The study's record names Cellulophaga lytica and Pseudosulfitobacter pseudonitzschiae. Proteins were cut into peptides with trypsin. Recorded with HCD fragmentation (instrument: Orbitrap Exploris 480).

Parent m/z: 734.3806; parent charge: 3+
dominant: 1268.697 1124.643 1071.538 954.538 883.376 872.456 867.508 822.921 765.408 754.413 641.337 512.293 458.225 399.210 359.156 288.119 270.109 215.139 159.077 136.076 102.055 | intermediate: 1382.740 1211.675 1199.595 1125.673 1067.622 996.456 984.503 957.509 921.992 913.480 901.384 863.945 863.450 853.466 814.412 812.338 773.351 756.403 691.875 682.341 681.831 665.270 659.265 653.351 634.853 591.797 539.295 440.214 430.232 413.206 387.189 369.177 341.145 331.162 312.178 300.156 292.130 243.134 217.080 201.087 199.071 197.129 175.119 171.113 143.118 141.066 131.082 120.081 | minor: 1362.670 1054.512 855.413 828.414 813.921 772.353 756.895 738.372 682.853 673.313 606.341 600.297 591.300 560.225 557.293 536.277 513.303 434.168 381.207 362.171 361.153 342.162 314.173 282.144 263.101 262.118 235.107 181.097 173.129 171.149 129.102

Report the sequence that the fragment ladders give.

The precursor at m/z 734.3806 with charge 3+ has a neutral mass of 2200.120 Da.

Stepping through the y ions from the C-terminus, beginning from water plus a proton (19.018):
y1 175.119: +156.101 = R
y2 312.178: +137.059 = H
y3 399.210: +87.032 = S
y4 512.293: +113.083 = L/I
y5 641.337: +129.044 = E
y7 867.508: +226.171 = a gap consistent with L/I + L/I
y8 954.538: +87.030 = S
y9 1067.622: +113.084 = L/I
y10 1124.643: +57.021 = G
y11 1211.675: +87.032 = S
y12 1268.697: +57.022 = G
y13 1382.740: +114.043 = N
Whole peptide (MH+) minus the last y ion: 818.39 = a gap, left open

Take a proton (1.007) as the start and read the b series from the N-terminus:
b2 159.077: +158.070 = a gap that could be A + S, or G + T
b3 288.119: +129.042 = E
b4 359.156: +71.037 = A
b5 458.225: +99.069 = V
b6 557.293: +99.068 = V

The complement of y 1382.740 lies 262.10 from b 557.293: a gap that could be D + F

Partial sequence: [158.070 Da]EAVV[262.10 Da]NGSGLS[226.171 Da]ELSHR. L stands for leucine or isoleucine, which have the same mass.

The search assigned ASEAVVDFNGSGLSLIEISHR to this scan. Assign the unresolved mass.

AS weighs 158.069, for the gap of 158.070.
DF weighs 262.095, for the gap of 262.10.
LI weighs 226.168, for the gap of 226.171.
Calculated mass 2200.112 Da; observed 2200.120 Da.

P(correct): 0.99
Fragment annotation: imm E (102.055), imm F (120.081), a2 (131.082), b2-18 (141.066), internal AV-28 (143.118), b2 (159.077), internal AV (171.113), y1 (175.119), internal SE-18 (199.071), internal EA (201.087), internal SE (217.080), internal DF-28 (235.107), internal FN (262.118), internal DF (263.101), b3-18 (270.109), b3 (288.119), y2 (312.178), internal VVD (314.173), a4 (331.162), b4-18 (341.145), b4 (359.156), internal VDF (362.171), internal SEAV (387.189), y3 (399.210), a5 (430.232), internal DFNG (434.168), b5-18 (440.214), b5 (458.225), y4 (512.293), b6 (557.293), y11^2 (606.341), y12^2 (634.853), y5 (641.337), y13^2 (691.875), y14-18^2 (756.403), y14-17^2 (756.895), y14^2 (765.408), y15-18^2 (813.921), y15-17^2 (814.412), y15^2 (822.921), y16-18^2 (863.450), y16-17^2 (863.945), y7 (867.508), y16^2 (872.456), y17-17^2 (913.480), y17^2 (921.992), y8 (954.538), y18^2 (957.509), y9 (1067.622), y10 (1124.643), y11 (1211.675), y12 (1268.697), y13 (1382.740)
Probably co-isolated: EIGMDHFALENDSLYQSMVTNNLHR/4 at m/z 734.35, with b2 (243.134), b3 (300.156), y5 (653.351), y7 (853.466), b8 (901.384), y8 (984.503), y9 (1071.538), y10 (1199.595)